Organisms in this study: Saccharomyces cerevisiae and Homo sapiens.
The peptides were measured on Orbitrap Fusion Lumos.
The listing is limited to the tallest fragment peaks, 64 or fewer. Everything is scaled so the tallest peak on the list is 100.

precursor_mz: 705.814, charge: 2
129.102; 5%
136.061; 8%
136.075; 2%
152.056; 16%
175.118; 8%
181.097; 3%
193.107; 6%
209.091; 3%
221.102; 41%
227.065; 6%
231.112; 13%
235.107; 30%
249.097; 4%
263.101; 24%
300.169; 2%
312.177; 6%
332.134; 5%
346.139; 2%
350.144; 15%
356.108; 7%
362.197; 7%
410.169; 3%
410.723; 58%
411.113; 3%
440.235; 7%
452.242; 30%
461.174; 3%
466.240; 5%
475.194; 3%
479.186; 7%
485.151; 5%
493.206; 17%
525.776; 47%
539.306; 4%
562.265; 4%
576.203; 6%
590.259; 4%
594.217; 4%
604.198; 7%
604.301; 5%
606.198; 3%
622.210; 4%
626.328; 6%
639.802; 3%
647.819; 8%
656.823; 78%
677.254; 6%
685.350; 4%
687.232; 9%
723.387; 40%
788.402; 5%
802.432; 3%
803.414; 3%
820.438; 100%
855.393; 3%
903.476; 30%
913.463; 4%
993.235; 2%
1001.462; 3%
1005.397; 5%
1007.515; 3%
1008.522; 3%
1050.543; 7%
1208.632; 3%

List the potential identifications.
DFFT(+79.97)PPSVQHR (prob. 99%)

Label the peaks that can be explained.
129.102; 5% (none)
136.061; 8% (none)
136.075; 2% (none)
152.056; 16% (none)
175.118; 8% (y1)
181.097; 3% (none)
193.107; 6% (none)
209.091; 3% (none)
221.102; 41% (none)
227.065; 6% (none)
231.112; 13% (none)
235.107; 30% (a2)
249.097; 4% (none)
263.101; 24% (b2)
300.169; 2% (none)
312.177; 6% (y2)
332.134; 5% (none)
346.139; 2% (none)
350.144; 15% (none)
356.108; 7% (none)
362.197; 7% (y6^2)
410.169; 3% (b3)
410.723; 58% (y7^2)
411.113; 3% (none)
440.235; 7% (y3)
452.242; 30% (y8-98^2)
461.174; 3% (none)
466.240; 5% (none)
475.194; 3% (none)
479.186; 7% (none)
485.151; 5% (none)
493.206; 17% (b4-98)
525.776; 47% (y9-98^2)
539.306; 4% (y4)
562.265; 4% (none)
576.203; 6% (none)
590.259; 4% (b5-98)
594.217; 4% (none)
604.198; 7% (none)
604.301; 5% (none)
606.198; 3% (none)
622.210; 4% (none)
626.328; 6% (y5)
639.802; 3% (none)
647.819; 8% (none)
656.823; 78% (parent-98^2)
677.254; 6% (none)
685.350; 4% (none)
687.232; 9% (none)
723.387; 40% (y6)
788.402; 5% (none)
802.432; 3% (y7-18)
803.414; 3% (y7-17)
820.438; 100% (y7)
855.393; 3% (none)
903.476; 30% (y8-98)
913.463; 4% (none)
993.235; 2% (none)
1001.462; 3% (none)
1005.397; 5% (none)
1007.515; 3% (none)
1008.522; 3% (none)
1050.543; 7% (y9-98)
1208.632; 3% (none)

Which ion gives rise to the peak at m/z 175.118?
Ion: y1. m/z: 175.118. Corresponds to the last residue (R), charge 1+.

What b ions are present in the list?
b2 and b3.

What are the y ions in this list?
y1, y2, y3, y4, y5, y6 and y7.

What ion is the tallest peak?
Ion y7 is the peak at m/z 820.438: the last 7 residues (PPSVQHR), charge 1+.